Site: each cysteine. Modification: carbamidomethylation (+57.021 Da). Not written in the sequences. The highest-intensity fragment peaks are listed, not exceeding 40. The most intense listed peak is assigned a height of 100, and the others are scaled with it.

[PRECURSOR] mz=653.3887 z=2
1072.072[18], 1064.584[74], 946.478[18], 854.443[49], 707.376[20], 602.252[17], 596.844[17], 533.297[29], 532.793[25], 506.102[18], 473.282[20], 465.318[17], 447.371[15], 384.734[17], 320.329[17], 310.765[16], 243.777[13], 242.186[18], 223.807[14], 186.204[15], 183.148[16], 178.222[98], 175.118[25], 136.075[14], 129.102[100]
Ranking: {"LKPLFSFGLGAR": "confident, 99%"}
Modified residues: none
Chemical formula: C63H100N16O14
Mass error: +1.8 ppm
Matched intensity: 40%
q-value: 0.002
Precursor neutral mass: 1304.763 Da
Peak identities:
| m/z | ion |
|---|---|
| 175.118 | y1 |
| 242.186 | b2 |
| 473.282 | y5 |
| 532.793 | y10^2+ |
| 533.297 | y10^2+ 13C |
| 596.844 | y11^2+ |
| 707.376 | y7 |
| 854.443 | y8 |
| 1064.584 | y10 |

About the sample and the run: Organism: Mycolicibacterium smegmatis. Sample conditions: material: cells; genotype: wild type (untagged); time: stationary phase (24 h); medium: Middlebrook 7H9 with 0.2% glycerol and 0.05% Tween 80; extract: anti-FLAG immunoprecipitation eluate. The peptides come from proteins digested with trypsin. Recorded with HCD fragmentation (instrument: Orbitrap Fusion Lumos).